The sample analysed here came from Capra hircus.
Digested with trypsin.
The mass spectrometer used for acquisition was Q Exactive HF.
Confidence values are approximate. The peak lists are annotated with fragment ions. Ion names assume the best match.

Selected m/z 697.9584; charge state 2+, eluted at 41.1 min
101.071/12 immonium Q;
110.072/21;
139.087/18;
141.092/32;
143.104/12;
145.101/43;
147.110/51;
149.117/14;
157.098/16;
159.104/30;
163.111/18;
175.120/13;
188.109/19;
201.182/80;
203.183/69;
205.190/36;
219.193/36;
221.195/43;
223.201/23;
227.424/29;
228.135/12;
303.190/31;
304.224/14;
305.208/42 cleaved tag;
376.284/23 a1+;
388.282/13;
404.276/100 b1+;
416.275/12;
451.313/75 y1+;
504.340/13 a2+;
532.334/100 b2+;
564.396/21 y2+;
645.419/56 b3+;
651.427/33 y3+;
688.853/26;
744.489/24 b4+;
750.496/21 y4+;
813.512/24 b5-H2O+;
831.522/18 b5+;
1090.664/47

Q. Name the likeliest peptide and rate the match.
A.
  [+304.2054]-VQIVSIK[+304.2054] - 99%

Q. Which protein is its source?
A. G protein subunit alpha 13 (GNA13, A0A452EJE8), residues 300 to 306 (not unique: other genes encoding it, 1).

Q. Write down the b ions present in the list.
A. b1, b2, b3, b4 and b5.

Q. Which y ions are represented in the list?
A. y1, y2, y3 and y4.